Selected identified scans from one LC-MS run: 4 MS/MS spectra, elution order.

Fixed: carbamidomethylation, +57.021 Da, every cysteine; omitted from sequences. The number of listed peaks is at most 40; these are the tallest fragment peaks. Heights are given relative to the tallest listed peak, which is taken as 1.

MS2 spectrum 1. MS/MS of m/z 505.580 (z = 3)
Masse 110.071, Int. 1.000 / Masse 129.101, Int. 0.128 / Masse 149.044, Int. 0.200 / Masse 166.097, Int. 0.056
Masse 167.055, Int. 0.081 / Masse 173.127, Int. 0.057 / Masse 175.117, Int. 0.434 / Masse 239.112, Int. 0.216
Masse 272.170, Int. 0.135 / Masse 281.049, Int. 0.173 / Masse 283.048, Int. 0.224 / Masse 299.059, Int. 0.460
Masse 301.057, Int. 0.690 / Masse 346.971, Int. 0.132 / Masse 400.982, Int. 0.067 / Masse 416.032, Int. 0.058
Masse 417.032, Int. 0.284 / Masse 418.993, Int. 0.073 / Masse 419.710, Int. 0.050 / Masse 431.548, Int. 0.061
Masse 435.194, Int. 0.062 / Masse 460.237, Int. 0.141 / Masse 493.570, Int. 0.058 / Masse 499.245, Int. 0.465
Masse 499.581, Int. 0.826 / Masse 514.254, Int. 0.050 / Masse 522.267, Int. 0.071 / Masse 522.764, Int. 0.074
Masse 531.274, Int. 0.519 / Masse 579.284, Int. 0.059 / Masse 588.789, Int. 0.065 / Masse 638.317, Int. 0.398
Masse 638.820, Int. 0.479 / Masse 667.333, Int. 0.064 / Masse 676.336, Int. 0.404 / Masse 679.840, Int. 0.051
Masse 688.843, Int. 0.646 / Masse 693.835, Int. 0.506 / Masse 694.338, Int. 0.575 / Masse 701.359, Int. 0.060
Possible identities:
  HTVDQTRPGAFER isolated at M+1 [very likely, 90%]
Modified residues: none | From protein: Prolow-density lipoprotein receptor-related protein 1 (LRP1, Q07954)
Assigned peaks: 110.071 is H immonium | 175.117 is y1 | 239.112 is b2 | 419.710 is b7^2 | 435.194 is b4-18 | 499.245 is precursor-18^3 | 499.581 is precursor-17^3 | 522.267 is y4 | 522.764 is y9-17^2 | 531.274 is y9^2 | 579.284 is y5 | 588.789 is y10^2 | 638.317 is y11^2 | 638.820 is y11^2 13C | 676.336 is y6 | 679.840 is y12-18^2 | 688.843 is y12^2

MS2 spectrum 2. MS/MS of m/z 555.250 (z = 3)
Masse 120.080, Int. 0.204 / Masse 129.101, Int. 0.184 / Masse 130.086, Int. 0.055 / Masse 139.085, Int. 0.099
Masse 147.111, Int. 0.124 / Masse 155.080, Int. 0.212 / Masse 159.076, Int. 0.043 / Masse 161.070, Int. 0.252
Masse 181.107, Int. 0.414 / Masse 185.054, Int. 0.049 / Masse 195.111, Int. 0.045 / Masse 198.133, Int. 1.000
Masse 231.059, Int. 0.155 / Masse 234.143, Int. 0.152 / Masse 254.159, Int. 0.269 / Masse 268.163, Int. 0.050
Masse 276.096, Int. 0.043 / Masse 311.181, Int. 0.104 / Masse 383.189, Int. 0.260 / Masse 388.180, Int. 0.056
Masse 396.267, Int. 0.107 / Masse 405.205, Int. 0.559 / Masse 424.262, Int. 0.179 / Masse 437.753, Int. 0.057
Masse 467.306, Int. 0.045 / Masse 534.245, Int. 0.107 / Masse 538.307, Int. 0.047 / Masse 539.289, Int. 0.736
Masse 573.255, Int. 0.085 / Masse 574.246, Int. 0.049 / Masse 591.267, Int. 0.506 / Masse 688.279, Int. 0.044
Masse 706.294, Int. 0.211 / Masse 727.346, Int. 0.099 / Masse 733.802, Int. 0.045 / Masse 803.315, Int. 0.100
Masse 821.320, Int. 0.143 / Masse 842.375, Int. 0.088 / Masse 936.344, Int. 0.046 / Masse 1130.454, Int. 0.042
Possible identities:
  [Acetyl]-RPGLDFDDDGEGNSK [very likely, 90%]
Modified residues: acetylation on the N-terminus | From protein: Aryl hydrocarbon receptor nuclear translocator (ARNT, P27540)
Assigned peaks: 120.080 is F immonium | 129.101 is y1-18 | 130.086 is y1-17 | 147.111 is y1 | 234.143 is y2 | 268.163 is int. PGL | 383.189 is int. PGLD | 388.180 is y4-17 | 405.205 is y4 | 534.245 is y5 | 573.255 is y6-18 | 574.246 is y6-17 | 591.267 is y6 | 688.279 is y7-18 | 706.294 is y7 | 803.315 is y8-18 | 821.320 is y8 | 936.344 is y9 | 1130.454 is b10

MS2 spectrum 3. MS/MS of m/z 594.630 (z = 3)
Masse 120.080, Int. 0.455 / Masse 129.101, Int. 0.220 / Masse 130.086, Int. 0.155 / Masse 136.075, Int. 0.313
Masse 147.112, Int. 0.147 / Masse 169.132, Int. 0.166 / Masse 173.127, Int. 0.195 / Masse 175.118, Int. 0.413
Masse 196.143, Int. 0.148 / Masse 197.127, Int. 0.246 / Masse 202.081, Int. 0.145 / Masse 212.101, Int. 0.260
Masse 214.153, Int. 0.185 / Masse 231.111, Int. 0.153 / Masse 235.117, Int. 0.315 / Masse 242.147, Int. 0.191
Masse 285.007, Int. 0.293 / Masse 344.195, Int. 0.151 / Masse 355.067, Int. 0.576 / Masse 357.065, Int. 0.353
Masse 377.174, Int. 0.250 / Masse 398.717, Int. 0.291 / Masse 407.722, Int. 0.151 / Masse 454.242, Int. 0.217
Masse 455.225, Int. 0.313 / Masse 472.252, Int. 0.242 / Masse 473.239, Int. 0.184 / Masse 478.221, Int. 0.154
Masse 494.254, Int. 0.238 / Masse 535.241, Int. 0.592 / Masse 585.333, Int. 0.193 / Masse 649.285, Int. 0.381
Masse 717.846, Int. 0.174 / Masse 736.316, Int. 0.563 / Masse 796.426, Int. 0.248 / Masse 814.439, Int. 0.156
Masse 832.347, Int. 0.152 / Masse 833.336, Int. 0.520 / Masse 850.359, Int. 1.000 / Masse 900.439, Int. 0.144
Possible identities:
  QLFTLQTVNSNGTSDR isolated at M+1 [very likely, 90%]
Modified residues: none | From protein: Ubiquitin carboxyl-terminal hydrolase 11 (USP11, P51784)
Assigned peaks: 120.080 is F immonium | 175.118 is y1 | 202.081 is int. NS | 214.153 is a2 | 242.147 is b2 | 377.174 is y3 | 472.252 is b4-18 | 473.239 is b4-17 | 478.221 is y4 | 535.241 is y5 | 585.333 is b5-18 | 649.285 is y6 | 736.316 is y7 | 814.439 is b7-18 | 832.347 is y8-18 | 833.336 is y8-17 | 850.359 is y8

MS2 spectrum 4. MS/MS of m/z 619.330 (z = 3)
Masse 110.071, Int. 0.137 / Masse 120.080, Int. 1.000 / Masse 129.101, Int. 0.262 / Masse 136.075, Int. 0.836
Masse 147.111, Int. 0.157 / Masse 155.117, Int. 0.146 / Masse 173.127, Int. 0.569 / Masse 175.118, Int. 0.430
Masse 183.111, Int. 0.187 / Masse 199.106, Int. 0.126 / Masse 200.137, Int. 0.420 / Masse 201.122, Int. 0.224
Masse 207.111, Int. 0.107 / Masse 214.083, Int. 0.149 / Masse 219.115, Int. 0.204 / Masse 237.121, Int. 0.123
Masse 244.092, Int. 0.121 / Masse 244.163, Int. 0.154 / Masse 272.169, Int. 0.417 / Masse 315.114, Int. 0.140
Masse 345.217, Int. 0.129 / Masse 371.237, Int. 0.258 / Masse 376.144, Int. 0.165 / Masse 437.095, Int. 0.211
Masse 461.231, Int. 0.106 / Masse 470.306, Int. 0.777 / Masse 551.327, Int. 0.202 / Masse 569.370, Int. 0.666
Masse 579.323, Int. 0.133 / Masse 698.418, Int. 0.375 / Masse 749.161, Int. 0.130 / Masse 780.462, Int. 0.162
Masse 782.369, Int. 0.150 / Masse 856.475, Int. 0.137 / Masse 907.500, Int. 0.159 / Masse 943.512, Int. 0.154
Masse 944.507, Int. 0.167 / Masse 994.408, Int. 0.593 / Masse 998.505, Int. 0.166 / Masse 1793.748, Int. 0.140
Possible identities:
  TVNELQNLSSAEVVVPR isolated at M+1 [very likely, 85%]
Modified residues: none | From protein: Insulin-like growth factor 2 mRNA-binding protein 3 (IGF2BP3, O00425)
Assigned peaks: 173.127 is a2 | 175.118 is y1 | 183.111 is b2-18 | 201.122 is b2 | 272.169 is y2 | 371.237 is y3 | 470.306 is y4 | 569.370 is y5 | 698.418 is y6 | 782.369 is b7-17 | 856.475 is y8 | 943.512 is y9 | 944.507 is y9 13C

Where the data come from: Organism(s): Homo sapiens. Enzymatic digestion was performed using trypsin. Precursor fragmentation: HCD.